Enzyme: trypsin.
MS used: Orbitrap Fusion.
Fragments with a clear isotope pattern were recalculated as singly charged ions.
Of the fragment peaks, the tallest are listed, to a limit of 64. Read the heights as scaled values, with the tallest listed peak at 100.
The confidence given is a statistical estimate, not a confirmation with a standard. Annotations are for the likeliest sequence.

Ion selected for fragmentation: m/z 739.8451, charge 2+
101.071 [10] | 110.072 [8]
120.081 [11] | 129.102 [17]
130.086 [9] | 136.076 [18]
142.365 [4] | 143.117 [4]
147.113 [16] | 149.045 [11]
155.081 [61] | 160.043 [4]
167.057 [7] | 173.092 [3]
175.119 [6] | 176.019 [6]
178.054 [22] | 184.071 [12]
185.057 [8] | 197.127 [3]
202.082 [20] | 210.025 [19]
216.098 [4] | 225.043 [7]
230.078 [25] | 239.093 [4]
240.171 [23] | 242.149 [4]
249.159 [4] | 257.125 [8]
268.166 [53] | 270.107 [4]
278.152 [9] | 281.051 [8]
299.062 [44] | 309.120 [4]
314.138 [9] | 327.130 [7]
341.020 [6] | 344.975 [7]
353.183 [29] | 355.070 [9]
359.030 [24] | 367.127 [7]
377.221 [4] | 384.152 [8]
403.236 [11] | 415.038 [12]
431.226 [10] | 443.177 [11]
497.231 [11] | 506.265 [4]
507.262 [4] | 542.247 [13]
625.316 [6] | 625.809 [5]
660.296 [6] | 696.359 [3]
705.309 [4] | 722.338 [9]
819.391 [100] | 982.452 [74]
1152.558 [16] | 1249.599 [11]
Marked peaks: {"147.113": "y1 +K", "278.152": "y2 +M", "377.221": "y3 +V", "506.265": "y4 +E", "722.338": "y6 +SE", "819.391": "y7 +P", "982.452": "y8 +Y", "1152.558": "y10 +GI", "1249.599": "y11 +P", "625.316": "y11²⁺", "230.078": "b2 +ND", "327.130": "b3 +P", "384.152": "b4 +G", "497.231": "b5 +I", "660.296": "b6 +Y", "129.102": "y1-H2O", "130.086": "y1-NH3", "705.309": "y6-NH3", "309.120": "b3-H2O", "367.127": "b4-NH3", "202.082": "a2", "155.081": "int(PG)", "268.166": "int(PGI)", "270.107": "int(DPG)", "431.226": "int(PGIY)", "443.177": "int(PSEE)", "542.247": "int(PSEEV)", "136.076": "immonium Y"}
Putative IDs:
1. NDPGIYPSEEVMK - 99%
Molecular formula: C64H99N15O23S | Theoretical neutral mass: 1477.6759 Da | Precursor mass error: -0.2 ppm | Cleavages seen: 10 of 12 | Neutral mass: 1477.676 Da